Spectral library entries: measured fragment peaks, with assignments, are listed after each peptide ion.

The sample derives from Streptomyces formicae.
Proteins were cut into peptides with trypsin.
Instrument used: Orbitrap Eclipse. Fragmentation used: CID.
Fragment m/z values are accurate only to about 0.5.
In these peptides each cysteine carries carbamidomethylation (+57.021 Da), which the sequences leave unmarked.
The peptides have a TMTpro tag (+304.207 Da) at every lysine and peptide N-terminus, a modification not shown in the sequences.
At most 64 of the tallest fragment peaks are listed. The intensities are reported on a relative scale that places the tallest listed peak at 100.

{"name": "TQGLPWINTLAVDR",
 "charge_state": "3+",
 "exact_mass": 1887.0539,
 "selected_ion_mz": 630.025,
 "mz": [290.06, 347.14, 352.64, 353.16, 389.21, 401.20, 402.14, 451.29, 454.23, 457.24, 460.19, 461.20, 479.67, 480.36, 488.79, 494.27, 517.27, 536.28, 536.77, 539.88, 545.41, 550.75, 551.33, 562.80, 573.26, 583.78, 584.28, 584.79, 591.33, 592.21, 592.73, 593.28, 593.84, 595.33, 608.23, 621.31, 649.76, 658.36, 658.80, 659.29, 674.44, 704.43, 705.45, 706.32, 706.86, 707.89, 715.26, 715.80, 732.43, 750.38, 750.95, 751.52, 771.74, 772.28, 788.38, 789.33, 800.39, 801.32, 803.44, 902.51, 1089.58, 1184.60, 1185.62, 1186.61],
 "y": [4, 11, 9, 6, 8, 6, 3, 5, 6, 4, 17, 7, 9, 5, 7, 7, 6, 27, 11, 10, 7, 16, 19, 4, 8, 6, 16, 7, 20, 4, 52, 100, 16, 6, 4, 5, 4, 8, 9, 5, 5, 70, 46, 25, 4, 4, 6, 4, 6, 4, 14, 4, 5, 4, 14, 9, 37, 5, 12, 4, 9, 10, 16, 6],
 "ion": ["y2", "", "b4++", "", "y3", "", "", "y8++", "", "", "y4", "y4 M+1", "", "", "", "", "b2-NH3", "", "", "", "", "b7++", "", "", "y5", "", "y10-NH3++ or y10-H2O++", "", "b3", "b3 M+1", "", "y10++", "", "", "", "", "", "", "b9++", "", "y6", "b4", "", "", "", "", "", "", "", "b11++", "", "", "", "", "y7", "y7 M+1", "b12++", "", "", "", "", "y10", "", ""]}
Confidence in the match: almost certain

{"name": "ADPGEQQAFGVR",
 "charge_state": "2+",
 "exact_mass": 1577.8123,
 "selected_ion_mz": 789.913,
 "mz": [376.19, 490.29, 491.25, 491.86, 492.27, 548.32, 619.14, 620.16, 774.32, 780.90, 781.33, 805.41, 902.39, 960.37, 1056.38, 1071.54, 1088.55, 1089.62, 1101.46, 1203.58, 1248.61, 1349.57, 1404.60, 1405.63, 1406.62, 1418.58, 1422.70, 1423.68, 1424.68, 1451.60, 1452.77],
 "y": [3, 3, 55, 2, 2, 1, 1, 1, 2, 4, 1, 3, 2, 1, 1, 2, 100, 20, 1, 5, 1, 1, 1, 2, 2, 1, 9, 25, 6, 2, 1],
 "ion": ["b1", "", "b2", "", "", "", "", "", "b5", "precursor-H2O++", "", "y7", "b6", "", "", "y10-NH3", "y10", "y10 M+1", "", "y11", "b9", "", "", "", "", "", "", "", "", "", ""]}
Confidence in the match: almost certain